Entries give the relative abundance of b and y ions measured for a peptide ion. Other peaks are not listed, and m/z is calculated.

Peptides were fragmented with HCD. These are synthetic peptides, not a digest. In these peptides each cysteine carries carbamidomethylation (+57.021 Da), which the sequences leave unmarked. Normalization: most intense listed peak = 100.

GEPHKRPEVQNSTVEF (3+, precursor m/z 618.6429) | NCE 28
166.086 <100> "y1"
187.071 <2> "b2"
295.129 <17> "y2"
394.197 <2> "y3"
421.183 <4> "b4"
466.241 <2> "b8(2+)"
549.278 <2> "b5"
579.804 <5> "b10(2+)"
636.826 <12> "b11(2+)"
680.342 <15> "b12(2+)"
705.379 <3> "b6"
717.373 <3> "y12(2+)"
730.866 <68> "b13(2+)"
780.400 <87> "b14(2+)"
844.921 <89> "b15(2+)"
1030.543 <1> "b9"

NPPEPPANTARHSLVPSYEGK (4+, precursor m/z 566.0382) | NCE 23
212.103 <24> "b2"
340.666 <65> "y6(2+)"
390.200 <6> "y7(2+)"
490.258 <12> "y9(2+)"
494.920 <12> "b14(3+)"
527.943 <18> "b15(3+)"
608.651 <82> "y17(3+)"
672.357 <6> "y12(2+)"
680.325 <88> "y6"
684.017 <100> "y19(3+)"
716.367 <6> "y20(3+)"
741.876 <12> "b14(2+)"
779.393 <6> "y7"
791.410 <24> "b15(2+)"
912.474 <18> "y17(2+)"

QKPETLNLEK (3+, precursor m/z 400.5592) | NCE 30
147.113 <45> "y1"
276.155 <46> "y2"
389.239 <40> "y3"
472.258 <17> "y8(2+)"
503.282 <100> "y4"
584.304 <10> "b5"
616.366 <36> "y5"
717.414 <26> "y6"
846.457 <11> "y7"
943.509 <24> "y8"

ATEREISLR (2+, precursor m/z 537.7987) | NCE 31
173.092 <18> "b2"
175.119 <100> "y1"
288.203 <15> "y2"
375.235 <22> "y3"
387.235 <50> "y6(2+)"
451.756 <8> "y7(2+)"
458.236 <10> "b4"
488.319 <30> "y4"
502.280 <6> "y8(2+)"
587.278 <17> "b5"
617.362 <29> "y5"
700.362 <15> "b6"
787.394 <21> "b7"
900.479 <57> "b8"

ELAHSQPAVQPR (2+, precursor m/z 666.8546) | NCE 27
175.119 <5> "y1"
243.134 <7> "b2"
272.172 <18> "y2"
314.171 <2> "b3"
400.230 <23> "y3"
451.230 <38> "b4"
499.299 <4> "y4"
510.273 <100> "y9(2+)"
538.262 <26> "b5"
545.791 <52> "y10(2+)"
570.336 <4> "y5"
602.333 <14> "y11(2+)"
666.321 <85> "b6"
795.447 <40> "y7"
834.410 <2> "b8"
882.479 <95> "y8"
933.479 <11> "b9"
1019.538 <15> "y9"
1061.537 <10> "b10"
1090.575 <8> "y10"
1158.590 <1> "b11"

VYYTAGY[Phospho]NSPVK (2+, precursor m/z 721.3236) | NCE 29
147.113 <6> "y1"
263.139 <71> "b2"
343.234 <13> "y3"
426.202 <14> "b3"
430.266 <7> "y4"
458.202 <8> "y8(2+)"
508.726 <10> "y9(2+)"
527.250 <5> "b4"
544.309 <7> "y5"
590.258 <19> "y10(2+)"
598.287 <2> "b5"
671.789 <4> "y11(2+)"
787.339 <10> "y6"
844.360 <88> "y7"
915.397 <91> "y8"
1016.445 <100> "y9"
1179.508 <89> "y10"
1342.572 <5> "y11"

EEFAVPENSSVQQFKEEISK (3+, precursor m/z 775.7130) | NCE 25
259.092 <6> "b2"
406.161 <4> "b3"
477.198 <9> "b4"
576.266 <6> "b5"
762.389 <2> "y13(2+)"
826.910 <1> "y14(2+)"
875.436 <100> "y15(2+)"
924.971 <12> "y16(2+)"
960.489 <4> "y17(2+)"
1034.023 <6> "y18(2+)"